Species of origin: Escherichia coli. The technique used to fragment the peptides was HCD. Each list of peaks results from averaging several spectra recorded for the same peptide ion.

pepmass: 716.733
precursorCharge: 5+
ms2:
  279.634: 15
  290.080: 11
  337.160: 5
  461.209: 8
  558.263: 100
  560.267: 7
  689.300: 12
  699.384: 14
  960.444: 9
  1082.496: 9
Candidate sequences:
* AHQALYTHHLLESTDSDWGIC(cam)EVNLMPGNDR | 60%
Explained peaks:
279.634 → y5++
290.080 → int(C(cam)E)
337.160 → b3
461.209 → y4
558.263 → y5
689.300 → y6
960.444 → b17++